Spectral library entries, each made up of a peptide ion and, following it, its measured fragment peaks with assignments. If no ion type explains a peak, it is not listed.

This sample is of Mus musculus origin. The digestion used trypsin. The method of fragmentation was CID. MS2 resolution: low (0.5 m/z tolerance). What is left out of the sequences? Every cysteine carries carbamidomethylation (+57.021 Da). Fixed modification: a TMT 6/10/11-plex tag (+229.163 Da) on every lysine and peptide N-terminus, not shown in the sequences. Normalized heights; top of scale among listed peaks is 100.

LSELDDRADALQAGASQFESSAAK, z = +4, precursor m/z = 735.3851
376.2	45 y1
377.1	8 y1 13C
447.2	100 y2
448.1	22 y2 13C
518.5	26 y3
605.3	8 y4
714.7	59 b11++
779.0	62 b12++
814.5	13 b13++
821.4	6 y6
878.7	50 b15++
921.9	6 b16++
986.2	26 b17++
Estimated confidence: secure, 99%

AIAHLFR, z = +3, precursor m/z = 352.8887
110.1	24 imm. H
175.1	4 y1
286.7	46 y4++
301.3	2 b1
311.8	89 b4++
322.3	48 y5++ or y2
346.9	6 precursor-H2O+++
368.3	10 b5++
414.4	16 b2
415.2	1 b2 13C
435.3	100 y3
436.2	14 y3 13C
485.3	93 b3
486.4	9 b3 13C
572.3	10 y4
573.2	1 y4 13C
622.4	8 b4
643.4	1 y5
Estimated confidence: secure, 99%